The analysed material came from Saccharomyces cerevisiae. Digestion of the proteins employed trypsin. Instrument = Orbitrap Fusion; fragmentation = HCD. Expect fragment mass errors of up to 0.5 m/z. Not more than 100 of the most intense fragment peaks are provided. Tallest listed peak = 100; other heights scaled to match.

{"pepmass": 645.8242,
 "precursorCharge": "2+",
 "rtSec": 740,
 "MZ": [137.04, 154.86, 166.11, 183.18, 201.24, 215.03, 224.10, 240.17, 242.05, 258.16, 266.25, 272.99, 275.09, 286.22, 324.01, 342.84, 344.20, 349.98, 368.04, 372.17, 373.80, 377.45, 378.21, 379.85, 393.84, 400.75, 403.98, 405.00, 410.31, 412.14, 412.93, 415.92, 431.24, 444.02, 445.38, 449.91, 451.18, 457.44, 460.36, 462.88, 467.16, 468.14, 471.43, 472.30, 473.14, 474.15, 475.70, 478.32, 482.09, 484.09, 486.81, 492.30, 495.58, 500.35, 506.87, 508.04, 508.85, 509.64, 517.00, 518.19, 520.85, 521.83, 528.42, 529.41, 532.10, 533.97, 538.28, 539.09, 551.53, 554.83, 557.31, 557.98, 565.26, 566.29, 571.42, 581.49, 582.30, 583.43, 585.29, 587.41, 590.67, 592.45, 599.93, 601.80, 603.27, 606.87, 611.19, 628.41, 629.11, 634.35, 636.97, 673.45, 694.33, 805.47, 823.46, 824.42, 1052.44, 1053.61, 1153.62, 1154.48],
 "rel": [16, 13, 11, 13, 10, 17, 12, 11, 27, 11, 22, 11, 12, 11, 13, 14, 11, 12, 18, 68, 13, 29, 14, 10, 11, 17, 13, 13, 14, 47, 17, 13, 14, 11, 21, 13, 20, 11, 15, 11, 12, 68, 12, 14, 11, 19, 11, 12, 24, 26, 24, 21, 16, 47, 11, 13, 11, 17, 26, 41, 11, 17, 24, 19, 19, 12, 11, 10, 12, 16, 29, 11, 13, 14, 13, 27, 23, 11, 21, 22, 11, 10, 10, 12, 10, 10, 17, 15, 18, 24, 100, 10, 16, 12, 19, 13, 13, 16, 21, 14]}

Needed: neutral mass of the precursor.
Take the m/z, subtract 1.00728, multiply what remains by 2, and you get 1289.634 Da.

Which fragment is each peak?
154.86 [y(1)+ +K(+8.01)], 242.05 [y(2)+ +S], 468.14 [y(4)+ +PE], 1052.44 [y(9)+], 1153.62 [y(10)+ +T], 368.04 [b(3)+ +HTE], 467.16 [b(4)+ +V], 566.29 [b(5)+ +V], 694.33 [b(6)+ +Q], 823.46 [b(7)+ +E], 412.14 [b(7)++], 137.04 [y(1)-H2O+], 349.98 [b(3)-H2O+], 636.97 [p-H2O++], 1154.48 [y(10)+ isotope]

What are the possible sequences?
HTEVVQEPESK(+8.01)
Match confidence: almost certain